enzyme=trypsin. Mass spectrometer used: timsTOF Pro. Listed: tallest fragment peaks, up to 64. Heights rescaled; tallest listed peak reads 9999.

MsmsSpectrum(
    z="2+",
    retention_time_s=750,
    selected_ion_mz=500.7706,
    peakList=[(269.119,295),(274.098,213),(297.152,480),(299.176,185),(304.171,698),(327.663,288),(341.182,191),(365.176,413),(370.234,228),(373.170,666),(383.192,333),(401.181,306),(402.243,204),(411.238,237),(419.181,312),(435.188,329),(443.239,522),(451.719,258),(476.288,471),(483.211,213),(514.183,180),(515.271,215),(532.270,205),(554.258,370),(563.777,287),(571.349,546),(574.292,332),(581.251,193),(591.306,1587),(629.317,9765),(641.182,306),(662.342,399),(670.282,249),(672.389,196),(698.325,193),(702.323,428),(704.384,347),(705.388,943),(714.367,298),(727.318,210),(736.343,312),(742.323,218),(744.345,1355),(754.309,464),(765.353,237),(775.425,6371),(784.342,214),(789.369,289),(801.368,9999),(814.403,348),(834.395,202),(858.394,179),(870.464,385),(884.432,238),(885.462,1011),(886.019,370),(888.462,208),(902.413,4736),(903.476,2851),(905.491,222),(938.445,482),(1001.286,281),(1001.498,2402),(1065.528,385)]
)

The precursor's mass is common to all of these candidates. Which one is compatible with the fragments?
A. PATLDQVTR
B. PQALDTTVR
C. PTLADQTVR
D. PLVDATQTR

B fits best. Matched fragment ions of the b and y series: 1 for A, 6 for B, 1 for C and 1 for D.

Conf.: secure, 98%
Assignments:
297.152  b3
443.239  y8-H2O 2+
476.288  y4
574.292  y5-NH3
591.306  y5
704.384  y6
775.425  y7
885.462  y8-H2O
903.476  y8